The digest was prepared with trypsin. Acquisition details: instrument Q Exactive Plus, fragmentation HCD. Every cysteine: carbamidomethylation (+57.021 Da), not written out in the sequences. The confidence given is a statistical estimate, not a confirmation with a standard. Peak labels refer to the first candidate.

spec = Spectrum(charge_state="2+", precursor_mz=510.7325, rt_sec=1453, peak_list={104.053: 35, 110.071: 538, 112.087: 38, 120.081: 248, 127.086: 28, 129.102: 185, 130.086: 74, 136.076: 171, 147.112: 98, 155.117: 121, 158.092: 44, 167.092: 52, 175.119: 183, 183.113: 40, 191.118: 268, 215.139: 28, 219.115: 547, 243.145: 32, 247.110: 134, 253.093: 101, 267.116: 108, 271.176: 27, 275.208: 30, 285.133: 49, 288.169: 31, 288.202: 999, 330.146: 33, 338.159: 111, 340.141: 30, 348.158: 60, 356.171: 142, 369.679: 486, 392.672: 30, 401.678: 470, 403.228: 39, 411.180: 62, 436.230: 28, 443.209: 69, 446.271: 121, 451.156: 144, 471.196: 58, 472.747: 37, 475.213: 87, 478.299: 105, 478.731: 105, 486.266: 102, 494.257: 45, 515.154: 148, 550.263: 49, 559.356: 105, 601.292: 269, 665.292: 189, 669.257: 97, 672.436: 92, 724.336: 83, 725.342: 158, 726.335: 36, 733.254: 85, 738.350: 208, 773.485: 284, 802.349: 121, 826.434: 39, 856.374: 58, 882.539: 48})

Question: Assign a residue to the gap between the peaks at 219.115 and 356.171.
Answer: The observed gap, 137.056, agrees with the residue mass of histidine (H), 137.059.

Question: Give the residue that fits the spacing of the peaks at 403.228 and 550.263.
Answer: Gap 147.035: methionine (M) with oxidation, residue mass 147.035.

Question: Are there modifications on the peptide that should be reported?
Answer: Yes, namely oxidation on M5.

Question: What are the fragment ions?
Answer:
104.053: immonium M
110.071: immonium H
112.087: immonium R-NH3
120.081: immonium F
158.092: y1-NH3
175.119: y1
191.118: a2
219.115: b2
253.093: int HD
271.176: y2-NH3
285.133: int FH
288.202: y2
338.159: b3-H2O
356.171: b3
369.679: y6-CH4SO++
392.672: y6-H2O++
401.678: y6++
403.228: y3
471.196: b4
475.213: y7++
478.731: precursor-CH4SO++
486.266: y4-CH4SO
515.154: int HDM[+15.9949]D
550.263: y4
601.292: y5-CH4SO
665.292: y5
669.257: b6-CH4SO
733.254: b6
738.350: y6-CH4SO
802.349: y6

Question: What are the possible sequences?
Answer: AFHDM[+15.9949]DLR, almost certain, 99%

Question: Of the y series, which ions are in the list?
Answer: y1, y2, y3, y4, y5, y6 and y7.

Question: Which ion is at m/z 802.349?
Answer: The peak at m/z 802.349 comes from y6, that is, the last 6 residues (HDMDLR), charge 1+.

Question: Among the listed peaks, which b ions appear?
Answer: b2, b3, b4 and b6.